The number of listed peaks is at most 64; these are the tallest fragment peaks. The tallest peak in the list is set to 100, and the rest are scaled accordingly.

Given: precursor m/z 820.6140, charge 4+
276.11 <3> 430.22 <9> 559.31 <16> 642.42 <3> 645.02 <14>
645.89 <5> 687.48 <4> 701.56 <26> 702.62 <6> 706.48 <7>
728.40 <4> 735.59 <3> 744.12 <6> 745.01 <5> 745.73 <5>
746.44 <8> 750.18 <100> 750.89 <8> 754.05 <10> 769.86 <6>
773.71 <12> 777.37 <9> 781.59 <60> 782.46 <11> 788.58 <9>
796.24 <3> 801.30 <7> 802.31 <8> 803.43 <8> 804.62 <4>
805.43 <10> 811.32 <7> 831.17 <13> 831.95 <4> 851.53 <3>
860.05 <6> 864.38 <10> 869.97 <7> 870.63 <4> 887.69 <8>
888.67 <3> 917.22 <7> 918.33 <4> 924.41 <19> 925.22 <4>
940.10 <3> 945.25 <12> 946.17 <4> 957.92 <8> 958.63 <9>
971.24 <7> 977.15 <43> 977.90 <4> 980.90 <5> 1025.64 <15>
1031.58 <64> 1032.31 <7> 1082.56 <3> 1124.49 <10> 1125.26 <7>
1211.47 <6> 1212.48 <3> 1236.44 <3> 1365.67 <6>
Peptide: TSYGTYEDC[+57.0215]KDADIVC[+57.0215]IC[+57.0215]AGANQKPGETR (confidence 99%)
Molecular formula: C134H211N39O51S3
Matched intensity: 47%
Cleavages seen: 15 of 28
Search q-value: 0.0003
Taxon: Bacillus subtilis
Neutral mass: 3278.427 Da
Residues whose order the peaks leave open: T1-S2, Y6-E7, C9-A12, C18-Q23, P25-E27, T28-R29
Peaks accounted for: [(276.11, "y2"), (559.31, "y5"), (645.02, "y12^2"), (687.48, "y6"), (701.56, "y13^2"), (754.05, "b13^2"), (781.59, "y14^2"), (788.58, "y21^3"), (802.31, "b7"), (831.17, "y15^2"), (860.05, "b15^2"), (887.69, "y16^2"), (917.22, "b8"), (918.33, "b8+i"), (924.41, "y24^3"), (945.25, "y17^2"), (957.92, "y25^3"), (977.15, "y26^3"), (1031.58, "y27^3")]

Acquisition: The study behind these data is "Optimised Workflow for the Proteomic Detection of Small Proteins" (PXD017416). Source organism: Bacillus subtilis subsp. subtilis str. 168. Recorded for this sample: strain: 168 trp+; material: cells; extract: trypsin digest; method: LTQ Orbitrap Elite, CID. Cleaved with trypsin. Ion dissociation was performed by CID. The fragment scans are low resolution (about ±0.5 m/z).